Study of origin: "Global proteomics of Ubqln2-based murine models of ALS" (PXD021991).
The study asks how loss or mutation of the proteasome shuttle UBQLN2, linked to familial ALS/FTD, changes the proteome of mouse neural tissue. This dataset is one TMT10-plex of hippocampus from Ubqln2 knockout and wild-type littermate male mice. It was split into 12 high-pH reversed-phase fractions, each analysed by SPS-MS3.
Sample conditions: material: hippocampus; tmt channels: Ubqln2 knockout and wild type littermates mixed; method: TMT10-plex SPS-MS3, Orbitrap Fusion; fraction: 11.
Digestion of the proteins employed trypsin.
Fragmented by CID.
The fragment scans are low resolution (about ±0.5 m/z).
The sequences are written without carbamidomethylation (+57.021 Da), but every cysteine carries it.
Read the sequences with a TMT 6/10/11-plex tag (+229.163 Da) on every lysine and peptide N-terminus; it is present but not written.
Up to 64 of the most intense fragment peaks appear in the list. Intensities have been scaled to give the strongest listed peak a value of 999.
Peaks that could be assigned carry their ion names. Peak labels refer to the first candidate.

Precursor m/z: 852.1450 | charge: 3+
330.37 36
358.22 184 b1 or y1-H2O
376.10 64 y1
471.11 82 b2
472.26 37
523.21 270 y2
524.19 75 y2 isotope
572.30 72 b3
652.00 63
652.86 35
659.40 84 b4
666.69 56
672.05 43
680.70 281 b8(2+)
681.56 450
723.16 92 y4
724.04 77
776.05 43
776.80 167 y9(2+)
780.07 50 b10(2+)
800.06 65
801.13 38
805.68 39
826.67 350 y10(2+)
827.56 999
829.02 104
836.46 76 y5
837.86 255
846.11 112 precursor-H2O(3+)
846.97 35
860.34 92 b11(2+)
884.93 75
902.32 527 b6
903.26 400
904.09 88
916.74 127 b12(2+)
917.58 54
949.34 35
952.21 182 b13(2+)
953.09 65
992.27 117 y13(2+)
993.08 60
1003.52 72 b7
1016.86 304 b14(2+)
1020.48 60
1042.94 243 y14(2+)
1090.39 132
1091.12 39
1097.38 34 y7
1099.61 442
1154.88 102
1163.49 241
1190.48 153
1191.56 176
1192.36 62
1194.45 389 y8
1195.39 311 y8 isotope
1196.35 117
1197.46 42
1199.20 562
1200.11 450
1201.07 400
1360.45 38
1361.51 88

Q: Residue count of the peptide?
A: Its length is 16 residues.

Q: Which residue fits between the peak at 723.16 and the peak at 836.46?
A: Difference 113.30, in line with leucine or isoleucine (L/I) (residue mass 113.08).

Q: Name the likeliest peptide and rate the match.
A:
1. QLTSQDTKPTCLAEFK 0.99